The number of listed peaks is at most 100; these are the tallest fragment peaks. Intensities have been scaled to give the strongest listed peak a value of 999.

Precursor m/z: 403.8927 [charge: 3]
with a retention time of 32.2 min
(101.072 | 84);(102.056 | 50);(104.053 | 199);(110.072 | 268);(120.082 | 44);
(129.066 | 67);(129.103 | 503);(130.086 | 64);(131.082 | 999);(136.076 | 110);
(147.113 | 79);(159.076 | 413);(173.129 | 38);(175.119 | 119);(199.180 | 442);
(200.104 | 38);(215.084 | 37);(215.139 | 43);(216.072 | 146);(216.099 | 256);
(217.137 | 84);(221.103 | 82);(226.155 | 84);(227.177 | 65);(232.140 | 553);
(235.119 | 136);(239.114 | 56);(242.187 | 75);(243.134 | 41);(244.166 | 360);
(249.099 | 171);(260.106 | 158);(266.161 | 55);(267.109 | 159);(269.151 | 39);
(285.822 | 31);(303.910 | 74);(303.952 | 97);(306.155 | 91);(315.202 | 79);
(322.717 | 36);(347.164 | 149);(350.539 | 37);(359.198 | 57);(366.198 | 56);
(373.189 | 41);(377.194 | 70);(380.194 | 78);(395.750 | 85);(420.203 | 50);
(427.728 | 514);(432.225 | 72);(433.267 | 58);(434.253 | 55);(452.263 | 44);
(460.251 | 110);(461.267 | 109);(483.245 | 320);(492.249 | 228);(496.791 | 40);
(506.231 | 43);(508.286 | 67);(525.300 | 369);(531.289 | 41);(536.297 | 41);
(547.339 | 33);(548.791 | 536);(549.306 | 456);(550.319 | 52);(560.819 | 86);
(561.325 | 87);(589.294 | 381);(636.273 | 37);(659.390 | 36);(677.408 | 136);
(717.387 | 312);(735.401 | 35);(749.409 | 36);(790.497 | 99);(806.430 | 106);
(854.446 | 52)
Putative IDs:
- LLEHKEIDGR: very high
Formula: C52H88N16O17 | Explained intensity: 37% | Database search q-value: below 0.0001 | Organism: Mus musculus | Precursor neutral mass: 1208.656 Da | Order taken from the database: none
Peaks accounted for: y2+ (232.140); y9++ (548.791); y7++ (427.728); a2+ (199.180); y5+ (589.294); y8-H2O++ (483.245); y6+ (717.387); imm(H) (110.072); y8++ (492.249); y3+ (347.164); y1+ (175.119); y4+ (460.251); internal LEH (380.194); internal LEHK (508.286); b2+ (227.177); y6++ (359.198); y9+++ (366.198); y7+ (854.446); imm(E) (102.056)

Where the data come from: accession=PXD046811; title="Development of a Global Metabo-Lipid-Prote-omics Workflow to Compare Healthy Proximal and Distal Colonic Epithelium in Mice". The sample was sourced from Mus musculus. Peptides were produced with trypsin as the protease. The instrument in this experiment was Q Exactive HF-X; ions were fragmented by HCD.